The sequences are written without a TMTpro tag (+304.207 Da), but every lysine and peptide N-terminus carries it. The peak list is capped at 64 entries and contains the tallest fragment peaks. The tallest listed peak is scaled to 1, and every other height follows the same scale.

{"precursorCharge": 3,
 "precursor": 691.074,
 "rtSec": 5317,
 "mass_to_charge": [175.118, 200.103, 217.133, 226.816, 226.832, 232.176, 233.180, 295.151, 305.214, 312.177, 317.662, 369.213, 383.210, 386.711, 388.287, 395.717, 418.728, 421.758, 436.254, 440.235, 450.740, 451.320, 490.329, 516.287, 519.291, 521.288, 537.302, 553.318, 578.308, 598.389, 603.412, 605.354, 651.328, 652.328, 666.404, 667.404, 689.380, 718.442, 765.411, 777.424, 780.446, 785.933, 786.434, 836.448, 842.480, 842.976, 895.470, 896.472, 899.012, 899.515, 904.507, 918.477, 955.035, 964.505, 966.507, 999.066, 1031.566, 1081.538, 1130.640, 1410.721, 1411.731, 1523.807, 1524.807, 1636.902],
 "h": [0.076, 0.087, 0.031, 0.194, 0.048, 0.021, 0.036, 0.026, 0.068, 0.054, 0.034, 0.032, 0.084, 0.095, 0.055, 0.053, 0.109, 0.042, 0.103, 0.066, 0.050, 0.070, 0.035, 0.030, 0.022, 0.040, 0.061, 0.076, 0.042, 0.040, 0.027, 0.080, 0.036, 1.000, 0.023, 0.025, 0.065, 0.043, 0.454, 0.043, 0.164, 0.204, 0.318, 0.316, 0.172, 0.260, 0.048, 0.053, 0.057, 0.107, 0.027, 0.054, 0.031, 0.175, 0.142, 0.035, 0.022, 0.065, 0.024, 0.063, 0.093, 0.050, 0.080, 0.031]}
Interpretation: DTPATQLVVPFFK (prob. 90%)
Calculated mass: 2070.2011 Da | Explained intensity: 8% | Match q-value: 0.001 | Neutral mass: 2070.200 Da | Order not shown by the fragments: D1-T2, P3-A4, T5-Q6, P10-F11
Assigned peaks:
451.320 y1
598.389 y2
421.758 y4++
521.288 b2
689.380 b4
918.477 b6
1031.566 b7
1130.640 b8
718.442 y10-H2O++
305.214 tag ion
Looks chimeric with: MTDIAQLLGKDADNLLQHR [z=4] - y1 175.118, y2 312.177, y3 440.235, b2 537.302, y4 553.318, b3 652.328, y5 666.404, b4 765.411, y6 780.446, b5 836.448, y7 895.470, b6 964.505, y8 966.507, y9 1081.538

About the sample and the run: Enzymatic digestion was performed using trypsin. Recorded on Orbitrap Fusion Lumos.